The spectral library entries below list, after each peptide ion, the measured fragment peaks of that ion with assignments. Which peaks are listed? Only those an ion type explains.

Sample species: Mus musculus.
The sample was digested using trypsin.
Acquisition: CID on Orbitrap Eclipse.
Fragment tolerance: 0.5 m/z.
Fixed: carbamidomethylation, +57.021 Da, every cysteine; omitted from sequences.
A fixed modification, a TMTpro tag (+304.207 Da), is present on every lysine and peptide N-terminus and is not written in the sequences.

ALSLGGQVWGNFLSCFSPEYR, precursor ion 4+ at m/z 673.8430
515.82	46 b8^2
564.16	24 y4
651.18	29 y5
689.48	13 b4
710.27	11 y11^2
739.25	11 y12^2
746.50	12 b5
767.90	29 b12^2
824.84	38 b13^2
831.97	100 y13^2
881.78	22 y14^2
958.47	19 y7
1002.55	11 y17^2 or a8
1045.34	17 y8
Certainty: very strong

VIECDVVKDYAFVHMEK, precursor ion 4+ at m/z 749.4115
451.39	12 y1
580.40	22 y2
665.11	15 y8^2
692.31	53 y12^3
711.40	36 y3
712.45	16 y3 M+1
762.42	22 b14^3
834.12	30 b9^2
848.48	27 y4
849.20	30 b16^3
915.73	13 b10^2
921.55	22 b5
947.33	100 y5
950.88	13 b11^2
1024.96	42 b12^2
1074.25	62 b13^2
Certainty: very strong